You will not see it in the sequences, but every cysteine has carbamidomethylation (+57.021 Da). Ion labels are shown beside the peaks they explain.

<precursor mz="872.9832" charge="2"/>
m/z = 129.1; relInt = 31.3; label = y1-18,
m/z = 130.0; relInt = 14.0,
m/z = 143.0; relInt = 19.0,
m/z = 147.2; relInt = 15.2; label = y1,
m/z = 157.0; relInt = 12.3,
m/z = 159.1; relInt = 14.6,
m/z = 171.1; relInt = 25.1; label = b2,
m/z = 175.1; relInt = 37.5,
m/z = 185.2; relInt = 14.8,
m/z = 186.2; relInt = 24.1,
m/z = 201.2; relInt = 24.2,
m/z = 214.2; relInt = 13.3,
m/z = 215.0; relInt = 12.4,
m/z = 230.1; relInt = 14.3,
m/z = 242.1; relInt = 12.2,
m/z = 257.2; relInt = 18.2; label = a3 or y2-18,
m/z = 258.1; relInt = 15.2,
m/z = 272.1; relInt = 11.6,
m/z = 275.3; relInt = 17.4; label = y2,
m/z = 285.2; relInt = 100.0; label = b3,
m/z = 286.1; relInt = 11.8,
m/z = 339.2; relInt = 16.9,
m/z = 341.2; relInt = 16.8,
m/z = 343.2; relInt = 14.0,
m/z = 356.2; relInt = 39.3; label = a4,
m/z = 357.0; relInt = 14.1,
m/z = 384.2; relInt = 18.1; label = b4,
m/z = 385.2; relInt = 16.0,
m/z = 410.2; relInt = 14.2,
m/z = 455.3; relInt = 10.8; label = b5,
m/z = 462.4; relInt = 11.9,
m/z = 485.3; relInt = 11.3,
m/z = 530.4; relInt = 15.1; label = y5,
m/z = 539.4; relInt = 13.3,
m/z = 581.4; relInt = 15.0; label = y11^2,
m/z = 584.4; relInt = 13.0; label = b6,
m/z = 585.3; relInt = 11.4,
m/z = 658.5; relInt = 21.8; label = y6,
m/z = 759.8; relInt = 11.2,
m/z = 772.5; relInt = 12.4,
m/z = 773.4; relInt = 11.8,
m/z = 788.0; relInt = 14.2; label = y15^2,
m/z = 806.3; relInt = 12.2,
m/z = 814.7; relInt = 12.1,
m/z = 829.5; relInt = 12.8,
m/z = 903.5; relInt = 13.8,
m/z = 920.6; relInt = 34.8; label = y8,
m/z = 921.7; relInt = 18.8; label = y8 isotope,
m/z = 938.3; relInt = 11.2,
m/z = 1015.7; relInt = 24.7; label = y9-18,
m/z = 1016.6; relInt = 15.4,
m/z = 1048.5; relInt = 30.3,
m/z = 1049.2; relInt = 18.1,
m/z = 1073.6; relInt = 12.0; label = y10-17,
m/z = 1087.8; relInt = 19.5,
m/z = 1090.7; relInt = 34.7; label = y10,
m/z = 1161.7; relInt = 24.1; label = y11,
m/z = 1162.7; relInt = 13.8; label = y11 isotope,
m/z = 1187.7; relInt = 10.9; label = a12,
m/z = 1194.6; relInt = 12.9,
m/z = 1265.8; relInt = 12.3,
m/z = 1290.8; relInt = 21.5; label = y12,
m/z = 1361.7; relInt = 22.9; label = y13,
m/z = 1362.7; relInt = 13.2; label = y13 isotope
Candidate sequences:
1) VANVAEAGIFDKAALQK: very high, 99%
Formula: C78H129N21O24
Error: -0.0 ppm
Bond coverage: 11 of 16
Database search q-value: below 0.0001
Source protein: Acyl-acyl-carrier protein desaturase DesA2 (desA2, I7GF12)
Protein positions: 236-252
Observed mass: 1743.952 Da
Residues the ladder does not order: V1-A2, G8-I9, F10-D11, A13-L15

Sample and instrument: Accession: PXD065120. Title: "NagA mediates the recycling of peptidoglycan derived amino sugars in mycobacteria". organism=Mycolicibacterium smegmatis. Recorded for this sample: material: whole cells; medium: Middlebrook 7H9; time: mid-exponential phase (OD600 0.8); genotype: wild type. Digestion protease: trypsin. The spectra were recorded on Orbitrap Fusion. Fragments were measured at unit resolution, so match them within 0.5 m/z.